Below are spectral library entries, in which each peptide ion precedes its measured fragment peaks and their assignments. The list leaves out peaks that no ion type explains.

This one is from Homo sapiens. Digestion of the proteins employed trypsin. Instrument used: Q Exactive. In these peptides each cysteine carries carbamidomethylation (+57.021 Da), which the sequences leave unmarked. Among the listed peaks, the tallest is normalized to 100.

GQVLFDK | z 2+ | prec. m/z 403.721
72.081 (rel. int. 44) <Imm-V>
84.044 (rel. int. 9) <Imm-Q-NH3>
84.081 (rel. int. 7) <Imm-K-NH3>
86.096 (rel. int. 74) <Imm-L/I>
120.080 (rel. int. 19) <Imm-F>
129.101 (rel. int. 13) <y1-H2O+>
130.085 (rel. int. 7) <y1-NH3+>
147.111 (rel. int. 20) <y1+>
158.091 (rel. int. 6) <a2+>
169.060 (rel. int. 44) <b2-NH3+>
186.086 (rel. int. 100) <b2+>
213.158 (rel. int. 7) <internal VL>
233.164 (rel. int. 30) <internal LF-CO>
261.158 (rel. int. 28) <internal LF>
262.138 (rel. int. 24) <y2+>
268.127 (rel. int. 5) <b3-NH3+>
285.154 (rel. int. 15) <b3+>
360.225 (rel. int. 3) <internal VLF>
366.206 (rel. int. 6) <y6-H2O++>
395.208 (rel. int. 14) <prec-NH3++>
409.205 (rel. int. 31) <y3+>
522.287 (rel. int. 37) <y4+>
621.356 (rel. int. 44) <y5+>
732.387 (rel. int. 4) <y6-NH3+>
How sure: almost certain, 99%